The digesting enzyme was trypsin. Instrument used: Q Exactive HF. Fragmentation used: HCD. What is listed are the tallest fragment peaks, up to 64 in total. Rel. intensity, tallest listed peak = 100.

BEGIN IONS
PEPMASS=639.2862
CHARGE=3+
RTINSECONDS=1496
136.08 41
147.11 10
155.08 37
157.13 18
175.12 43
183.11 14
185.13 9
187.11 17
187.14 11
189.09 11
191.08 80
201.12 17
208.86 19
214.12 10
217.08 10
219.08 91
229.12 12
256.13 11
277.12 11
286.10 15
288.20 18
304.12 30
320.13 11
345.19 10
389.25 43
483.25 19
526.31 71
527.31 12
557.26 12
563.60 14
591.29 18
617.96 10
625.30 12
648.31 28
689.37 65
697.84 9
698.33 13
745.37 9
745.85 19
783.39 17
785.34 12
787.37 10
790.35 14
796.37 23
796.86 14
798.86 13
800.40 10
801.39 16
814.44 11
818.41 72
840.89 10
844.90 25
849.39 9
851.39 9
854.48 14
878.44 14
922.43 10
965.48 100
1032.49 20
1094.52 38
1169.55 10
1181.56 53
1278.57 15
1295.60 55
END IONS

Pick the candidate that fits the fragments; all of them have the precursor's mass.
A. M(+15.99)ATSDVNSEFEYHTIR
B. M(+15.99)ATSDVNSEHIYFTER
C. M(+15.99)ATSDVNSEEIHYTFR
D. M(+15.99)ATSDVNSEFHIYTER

M(+15.99)ATSDVNSEFEYHTIR, labeled A. Number of matched b and y ions: 19 for A, 13 for B, 13 for C and 14 for D.

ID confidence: 99%
Peak identities: imm(Y) 136.08 | b2-CH4SO 155.08 | y1 175.12 | internal TS 189.09 | a2 191.08 | internal VN 214.12 | internal SE 217.08 | b2 219.08 | b3-CH4SO 256.13 | internal EF 277.12 | y2 288.20 | b3 320.13 | y5 2+ 345.19 | y3 389.25 | y7 2+ 483.25 | y4 526.31 | b6-CH4SO 557.26 | y9 2+ 591.29 | y10 2+ 648.31 | y5 689.37 | y11 2+ 697.84 | y13-NH3 2+ 790.35 | y13 2+ 798.86 | y6-H2O 800.40 | y6-NH3 801.39 | y6 818.41 | y14-NH3 2+ 840.89 | y14 2+ 849.39 | y7 965.48 | y8 1094.52 | y9 1181.56 | y10-NH3 1278.57 | y10 1295.60